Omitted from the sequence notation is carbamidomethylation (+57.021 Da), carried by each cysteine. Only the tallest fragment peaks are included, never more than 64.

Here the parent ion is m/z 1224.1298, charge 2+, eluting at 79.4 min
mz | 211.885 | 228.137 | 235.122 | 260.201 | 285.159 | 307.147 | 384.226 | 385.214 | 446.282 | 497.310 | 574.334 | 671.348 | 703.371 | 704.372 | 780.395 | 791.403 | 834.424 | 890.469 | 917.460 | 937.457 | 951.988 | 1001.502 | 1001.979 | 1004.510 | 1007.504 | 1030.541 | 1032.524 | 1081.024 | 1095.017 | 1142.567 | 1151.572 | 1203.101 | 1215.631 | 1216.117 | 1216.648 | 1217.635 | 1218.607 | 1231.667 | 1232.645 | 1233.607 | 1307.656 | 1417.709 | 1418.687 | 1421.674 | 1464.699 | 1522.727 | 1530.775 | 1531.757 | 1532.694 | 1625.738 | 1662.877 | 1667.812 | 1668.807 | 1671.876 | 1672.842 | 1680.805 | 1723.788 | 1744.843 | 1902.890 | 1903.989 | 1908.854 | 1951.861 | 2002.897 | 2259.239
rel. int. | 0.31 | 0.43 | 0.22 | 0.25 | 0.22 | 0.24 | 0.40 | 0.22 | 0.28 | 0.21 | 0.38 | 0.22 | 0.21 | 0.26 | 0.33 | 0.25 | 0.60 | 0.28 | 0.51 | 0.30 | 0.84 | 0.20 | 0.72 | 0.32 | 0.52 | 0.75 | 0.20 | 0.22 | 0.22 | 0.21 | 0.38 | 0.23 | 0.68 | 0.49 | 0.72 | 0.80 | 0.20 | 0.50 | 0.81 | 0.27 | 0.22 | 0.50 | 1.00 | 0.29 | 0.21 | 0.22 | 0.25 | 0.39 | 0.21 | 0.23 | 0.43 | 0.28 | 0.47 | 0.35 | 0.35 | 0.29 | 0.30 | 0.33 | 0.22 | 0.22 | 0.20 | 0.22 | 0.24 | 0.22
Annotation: 260.201: y(2), 446.282: y(3), 704.372: y(5), 1417.709: y(11), 1530.775: y(12), 1667.812: y(13), 834.424: y(13)++, 780.395: b(7), 917.460: b(8), 1030.541: b(9), 1001.502: b(17)++, 1007.504: y(16)-NH3++, 1215.631: prec-NH3++, 1668.807: y(13) 13C
Candidate: TTITEPHHIWPTLTDEEWIK - 90%
Modifications: none | Calculated mass: 2446.2169 Da | Mass error: +11.5 ppm | Intensity explained: 26% | Backbone bonds with an ion: 6 of 19 | Protein match: Pre-mRNA-processing-splicing factor 8 (PRPF8, Q6P2Q9) | Residues: 1959-1978 | Taxon: Homo sapiens | Neutral mass: 2446.245 Da

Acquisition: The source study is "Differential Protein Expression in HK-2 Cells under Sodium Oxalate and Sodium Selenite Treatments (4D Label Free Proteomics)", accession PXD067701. Taxonomy: Homo sapiens. Sample conditions: strain: HK-2; material: cells. Proteolytic enzyme: trypsin. Fragmentation by HCD; spectra measured on Q Exactive.